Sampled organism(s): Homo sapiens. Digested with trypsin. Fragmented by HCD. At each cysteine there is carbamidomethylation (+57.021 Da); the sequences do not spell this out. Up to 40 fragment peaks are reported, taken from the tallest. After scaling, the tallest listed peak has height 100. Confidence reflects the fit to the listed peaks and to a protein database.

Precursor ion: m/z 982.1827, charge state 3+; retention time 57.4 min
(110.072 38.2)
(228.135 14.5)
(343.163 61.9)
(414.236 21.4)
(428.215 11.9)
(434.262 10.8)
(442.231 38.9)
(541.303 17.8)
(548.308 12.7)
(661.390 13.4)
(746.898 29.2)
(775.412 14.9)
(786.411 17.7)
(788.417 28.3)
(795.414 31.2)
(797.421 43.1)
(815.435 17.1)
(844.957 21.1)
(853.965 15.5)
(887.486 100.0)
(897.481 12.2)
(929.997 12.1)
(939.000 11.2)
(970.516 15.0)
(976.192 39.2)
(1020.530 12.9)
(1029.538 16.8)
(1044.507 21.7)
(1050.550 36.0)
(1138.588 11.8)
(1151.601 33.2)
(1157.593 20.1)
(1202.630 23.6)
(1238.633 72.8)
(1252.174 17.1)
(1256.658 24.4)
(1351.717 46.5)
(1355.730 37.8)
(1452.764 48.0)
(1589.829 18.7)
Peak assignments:
434.262 → y4
548.308 → y5 +N
661.390 → y6 +L
887.486 → y8 +PE
1050.550 → y9 +Y
1151.601 → y10 +T
1238.633 → y11 +S
1351.717 → y12 +L
1452.764 → y13 +T
1589.829 → y14 +H
795.414 → y14^2+
844.957 → y15^2+ +V
1138.588 → y20^2+
1202.630 → y21^2+ +K
1252.174 → y22^2+ +V
228.135 → b2 +LN
343.163 → b3 +D
442.231 → b4 +V
541.303 → b5 +V
1044.507 → b9
1157.593 → b10 +I
1256.658 → b11 +V
1355.730 → b12 +V
746.898 → b13^2+ +H
797.421 → b14^2+ +T
853.965 → b15^2+ +L
897.481 → b16^2+ +S
1029.538 → b18^2+ +TY
786.411 → y14-H2O^2+
788.417 → b14-H2O^2+
939.000 → b17-H2O^2+
1020.530 → b18-H2O^2+
414.236 → a4
976.192 → p-H2O^3+
428.215 → internal NDVV
110.072 → immonium H
Proposed sequence: LNDVVKEMDIVVHTLSTYPELNSSIK, probability 0.99
Monoisotopic mass: 2943.5263 Da; Explained intensity: 95%; Backbone bonds with an ion: 18 of 25; From protein: Vacuolar protein sorting-associated protein 26B (VPS26B, Q4G0F5); Location: 138-163; Species: Homo sapiens; Measured neutral mass: 2943.526 Da; Residues the ladder does not order: L1-N2, E7-D9, P19-E20, S23-K26